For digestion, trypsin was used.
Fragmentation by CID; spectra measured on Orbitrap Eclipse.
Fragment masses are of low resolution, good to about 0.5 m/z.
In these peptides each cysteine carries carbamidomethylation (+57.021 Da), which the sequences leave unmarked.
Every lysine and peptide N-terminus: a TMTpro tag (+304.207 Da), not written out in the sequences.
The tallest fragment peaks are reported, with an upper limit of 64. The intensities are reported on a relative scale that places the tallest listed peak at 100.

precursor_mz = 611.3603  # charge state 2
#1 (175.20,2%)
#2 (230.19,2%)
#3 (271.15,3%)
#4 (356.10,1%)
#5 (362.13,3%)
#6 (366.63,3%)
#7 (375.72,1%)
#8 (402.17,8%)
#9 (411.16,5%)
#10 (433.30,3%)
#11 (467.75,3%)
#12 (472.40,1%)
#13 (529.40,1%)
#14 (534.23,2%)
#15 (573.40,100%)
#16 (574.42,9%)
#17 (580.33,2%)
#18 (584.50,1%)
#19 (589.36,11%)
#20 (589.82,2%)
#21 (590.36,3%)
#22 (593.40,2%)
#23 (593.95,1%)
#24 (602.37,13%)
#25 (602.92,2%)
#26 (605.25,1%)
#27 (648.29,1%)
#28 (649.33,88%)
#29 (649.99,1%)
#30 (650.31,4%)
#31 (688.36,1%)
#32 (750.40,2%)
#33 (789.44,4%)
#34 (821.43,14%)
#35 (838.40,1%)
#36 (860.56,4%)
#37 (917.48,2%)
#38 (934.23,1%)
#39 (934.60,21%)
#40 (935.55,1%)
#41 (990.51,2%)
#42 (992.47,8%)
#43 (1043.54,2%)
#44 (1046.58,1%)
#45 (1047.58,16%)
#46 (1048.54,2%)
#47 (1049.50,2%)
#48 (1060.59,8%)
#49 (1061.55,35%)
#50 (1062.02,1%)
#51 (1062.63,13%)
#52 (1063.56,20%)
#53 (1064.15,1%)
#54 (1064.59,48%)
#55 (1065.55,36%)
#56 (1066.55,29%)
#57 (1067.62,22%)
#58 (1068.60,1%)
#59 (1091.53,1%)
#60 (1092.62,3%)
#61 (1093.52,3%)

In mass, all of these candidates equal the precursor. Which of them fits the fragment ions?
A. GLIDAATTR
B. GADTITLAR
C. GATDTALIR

It is C, GATDTALIR.

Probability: 99%
Ions assigned: [(573.40, "y5"), (649.33, "b4"), (934.60, "b7"), (1047.58, "b8"), (821.43, "b6"), (602.37, "precursor-H2O 2+"), (574.42, "y5 iso1"), (789.44, "y7"), (860.56, "y8"), (433.30, "b2"), (271.15, "y2-NH3"), (362.13, "b1"), (750.40, "b5"), (1048.54, "b8 iso1"), (935.55, "b7 iso1")]